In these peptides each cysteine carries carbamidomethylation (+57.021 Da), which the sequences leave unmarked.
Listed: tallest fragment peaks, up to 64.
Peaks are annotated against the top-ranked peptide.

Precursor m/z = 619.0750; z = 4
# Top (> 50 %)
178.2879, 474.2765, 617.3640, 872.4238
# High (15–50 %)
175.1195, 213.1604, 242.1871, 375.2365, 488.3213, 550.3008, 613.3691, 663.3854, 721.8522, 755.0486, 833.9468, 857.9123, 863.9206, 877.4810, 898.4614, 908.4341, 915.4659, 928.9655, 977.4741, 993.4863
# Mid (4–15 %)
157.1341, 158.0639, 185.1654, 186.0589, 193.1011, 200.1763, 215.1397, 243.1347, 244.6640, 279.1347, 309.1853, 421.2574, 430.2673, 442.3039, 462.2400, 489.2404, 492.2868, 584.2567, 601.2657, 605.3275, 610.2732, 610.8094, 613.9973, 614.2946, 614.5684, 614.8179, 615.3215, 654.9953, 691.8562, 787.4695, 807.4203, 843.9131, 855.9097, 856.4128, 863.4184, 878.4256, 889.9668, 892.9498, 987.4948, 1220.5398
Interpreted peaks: 175.12 [y1] | 244.66 [y4 2+] | 309.19 [y5 2+] | 375.24 [y3] | 488.32 [y4] | 614.57 [precursor-H2O 4+] | 614.82 [precursor-NH3 4+] | 617.36 [y5] | 721.85 [b12 2+] | 787.47 [y7] | 843.91 [b14 2+] | 863.42 [b15-H2O 2+] | 863.92 [b15-H2O 2+ isotope] | 872.42 [b15 2+] | 928.97 [b16 2+] | 993.49 [b17 2+]
Likeliest peptide: EKDLSW[+3.9949]ITQHAEPFGIEITVR
Probability correct: 35%
Not ruled out: something unlisted (65%)
Observed mass: 2472.271 Da

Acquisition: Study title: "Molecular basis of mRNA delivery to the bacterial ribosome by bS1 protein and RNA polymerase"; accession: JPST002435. Derived from Escherichia coli. Sample conditions: fraction: peptide SEC fraction 8. Protein cleavage by trypsin. The peptide ions were fragmented by HCD; the mass spectrometer was Orbitrap Fusion Lumos.